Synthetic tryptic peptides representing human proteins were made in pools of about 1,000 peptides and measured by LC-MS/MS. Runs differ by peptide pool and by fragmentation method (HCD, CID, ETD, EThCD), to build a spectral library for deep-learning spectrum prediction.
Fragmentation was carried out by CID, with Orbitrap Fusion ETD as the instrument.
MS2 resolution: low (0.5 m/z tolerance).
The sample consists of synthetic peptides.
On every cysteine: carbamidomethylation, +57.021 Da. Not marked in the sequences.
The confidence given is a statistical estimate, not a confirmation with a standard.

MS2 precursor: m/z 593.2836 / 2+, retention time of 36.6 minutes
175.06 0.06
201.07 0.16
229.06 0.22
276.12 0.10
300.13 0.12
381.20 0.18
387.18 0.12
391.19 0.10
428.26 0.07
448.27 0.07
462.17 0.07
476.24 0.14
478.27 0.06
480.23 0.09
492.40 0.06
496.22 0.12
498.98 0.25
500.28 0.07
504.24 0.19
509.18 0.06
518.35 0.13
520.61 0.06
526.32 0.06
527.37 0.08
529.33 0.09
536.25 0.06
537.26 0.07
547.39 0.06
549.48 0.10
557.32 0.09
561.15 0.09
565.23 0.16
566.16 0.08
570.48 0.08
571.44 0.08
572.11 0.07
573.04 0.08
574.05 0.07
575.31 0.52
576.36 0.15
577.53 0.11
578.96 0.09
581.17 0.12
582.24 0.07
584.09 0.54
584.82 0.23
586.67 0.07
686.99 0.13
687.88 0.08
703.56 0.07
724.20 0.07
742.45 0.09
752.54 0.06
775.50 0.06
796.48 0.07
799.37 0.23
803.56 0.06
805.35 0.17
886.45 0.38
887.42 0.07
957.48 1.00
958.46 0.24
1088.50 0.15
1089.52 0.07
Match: PMASGFVDFSK
Conf.: very strong, 99%
Formula: C54H80N12O16S | Theoretical neutral mass: 1184.5536 Da | Precursor mass error: -0.8 ppm | Explained intensity: 45% | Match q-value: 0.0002 | Observed mass: 1184.553 Da | Peptide ends: one end was not made by the enzyme
Matched peaks:
175.06 0.06 unknown
201.07 0.16 a2
229.06 0.22 b2
276.12 0.10 unknown
300.13 0.12 b3
381.20 0.18 y3
387.18 0.12 b4
391.19 0.10 unknown
428.26 0.07 unknown
448.27 0.07 unknown
462.17 0.07 unknown
476.24 0.14 unknown
478.27 0.06 y4-H2O
480.23 0.09 unknown
492.40 0.06 unknown
496.22 0.12 y4
498.98 0.25 unknown
500.28 0.07 unknown
504.24 0.19 unknown
509.18 0.06 unknown
518.35 0.13 unknown
520.61 0.06 unknown
526.32 0.06 unknown
527.37 0.08 unknown
529.33 0.09 unknown
536.25 0.06 unknown
537.26 0.07 unknown
547.39 0.06 unknown
549.48 0.10 unknown
557.32 0.09 unknown
561.15 0.09 unknown
565.23 0.16 unknown
566.16 0.08 unknown
570.48 0.08 unknown
571.44 0.08 unknown
572.11 0.07 unknown
573.04 0.08 unknown
574.05 0.07 unknown
575.31 0.52 unknown
576.36 0.15 unknown
577.53 0.11 unknown
578.96 0.09 unknown
581.17 0.12 unknown
582.24 0.07 unknown
584.09 0.54 precursor-H2O²⁺
584.82 0.23 unknown
586.67 0.07 unknown
686.99 0.13 unknown
687.88 0.08 unknown
703.56 0.07 unknown
724.20 0.07 unknown
742.45 0.09 y6
752.54 0.06 unknown
775.50 0.06 unknown
796.48 0.07 unknown
799.37 0.23 y7
803.56 0.06 unknown
805.35 0.17 b8
886.45 0.38 y8
887.42 0.07 y8 isotope
957.48 1.00 y9
958.46 0.24 y9 isotope
1088.50 0.15 y10
1089.52 0.07 y10 isotope